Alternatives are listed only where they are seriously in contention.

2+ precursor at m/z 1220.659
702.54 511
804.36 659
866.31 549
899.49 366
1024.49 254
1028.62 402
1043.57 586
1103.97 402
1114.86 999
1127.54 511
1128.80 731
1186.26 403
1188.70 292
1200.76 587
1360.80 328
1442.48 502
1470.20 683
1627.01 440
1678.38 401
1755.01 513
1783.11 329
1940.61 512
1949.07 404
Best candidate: LNEDTIQDVVQAADLLLLTDLK
Match confidence: 90%
PTMs: none; Formula: C107H182N26O38; Calculated monoisotopic mass: 2439.3108 Da; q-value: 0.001; Organism: Homo sapiens
Labelled peaks:
| m/z | ion |
|---|---|
| 702.54 | y6 |
| 1043.57 | y9 |
| 1114.86 | y10 |
| 1627.01 | y15 |
| 1755.01 | y16 |
| 1028.62 | b9 |
| 1127.54 | b10 |

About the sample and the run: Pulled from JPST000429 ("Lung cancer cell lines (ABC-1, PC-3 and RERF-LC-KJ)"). This sample is of Homo sapiens origin. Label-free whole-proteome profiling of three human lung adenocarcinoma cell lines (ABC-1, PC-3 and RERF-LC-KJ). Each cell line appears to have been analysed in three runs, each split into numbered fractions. Experimental condition: strain: PC-3; material: cells; health: lung adenocarcinoma. The protease used was trypsin. Acquisition details: instrument LTQ Orbitrap, fragmentation CID. Fragment m/z values are accurate only to about 0.5.